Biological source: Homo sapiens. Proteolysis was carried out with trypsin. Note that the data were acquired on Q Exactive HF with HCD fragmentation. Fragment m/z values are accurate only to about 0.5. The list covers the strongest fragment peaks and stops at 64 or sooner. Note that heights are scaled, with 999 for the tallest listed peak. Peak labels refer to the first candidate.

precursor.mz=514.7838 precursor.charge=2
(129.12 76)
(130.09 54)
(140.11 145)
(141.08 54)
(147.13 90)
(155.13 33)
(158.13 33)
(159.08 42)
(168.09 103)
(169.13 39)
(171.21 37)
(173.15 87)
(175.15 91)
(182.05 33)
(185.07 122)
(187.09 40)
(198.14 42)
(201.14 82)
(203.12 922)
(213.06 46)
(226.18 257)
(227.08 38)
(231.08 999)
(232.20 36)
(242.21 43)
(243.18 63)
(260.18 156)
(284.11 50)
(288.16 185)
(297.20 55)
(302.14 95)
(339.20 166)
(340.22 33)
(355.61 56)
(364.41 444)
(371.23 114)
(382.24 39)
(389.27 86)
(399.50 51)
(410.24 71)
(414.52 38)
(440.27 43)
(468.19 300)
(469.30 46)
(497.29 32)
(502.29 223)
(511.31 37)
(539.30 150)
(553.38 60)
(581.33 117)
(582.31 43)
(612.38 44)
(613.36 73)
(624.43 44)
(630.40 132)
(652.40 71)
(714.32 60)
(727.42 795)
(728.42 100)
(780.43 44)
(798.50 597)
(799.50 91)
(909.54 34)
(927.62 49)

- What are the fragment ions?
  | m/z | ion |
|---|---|
| 129.12 | y1-H2O+ |
| 147.13 | y1+ |
| 203.12 | a2+ |
| 213.06 | b2-H2O+ |
| 231.08 | b2+ |
| 242.21 | y2-H2O+ |
| 260.18 | y2+ |
| 284.11 | b3-H2O+ |
| 302.14 | b3+ |
| 364.41 | y6++ |
| 371.23 | y3-H2O+ or a4+ |
| 389.27 | y3+ |
| 502.29 | y4+ |
| 613.36 | y5-NH3+ |
| 630.40 | y5+ |
| 727.42 | y6+ |
| 728.42 | y6+ iso1 |
| 780.43 | y7-H2O+ |
| 798.50 | y7+ |
| 799.50 | y7+ iso1 |
| 909.54 | y8-H2O+ |
| 927.62 | y8+ |

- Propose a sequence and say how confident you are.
  TEAPQLELK
Chance of being right: 0.99

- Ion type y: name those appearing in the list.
  y1, y2, y3, y4, y5, y6, y7 and y8.